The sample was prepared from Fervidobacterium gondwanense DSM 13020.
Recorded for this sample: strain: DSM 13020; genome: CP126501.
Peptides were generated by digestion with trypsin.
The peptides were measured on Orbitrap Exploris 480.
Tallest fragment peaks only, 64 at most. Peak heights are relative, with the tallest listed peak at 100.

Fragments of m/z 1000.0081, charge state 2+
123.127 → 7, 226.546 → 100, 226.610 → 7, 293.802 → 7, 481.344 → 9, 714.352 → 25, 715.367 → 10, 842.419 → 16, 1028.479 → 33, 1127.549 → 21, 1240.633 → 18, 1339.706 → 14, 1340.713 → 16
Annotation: 714.352 = y_7 | 842.419 = y_8 | 1028.479 = y_9 | 1127.549 = y_10 | 1240.633 = y_11 | 1339.706 = y_12 | 1340.713 = y_12 isotope
Plausible peptides:
- SLC(+57.02)DAIVLVWQPGQEAGR, probable, 90%
Modified residues: carbamidomethylation on C3
Chemical formula: C87H139N25O27S
Monoisotopic mass: 1997.9993 Da
Error: +1.2 ppm
Share of listed intensity explained: 51%
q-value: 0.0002
Source protein: Beta-glucosidase (SAMN02745226_00449, A0A1M7S474)
Location: 508-525
Neutral mass: 1998.002 Da
Order taken from the database: S1-I6, P12-R18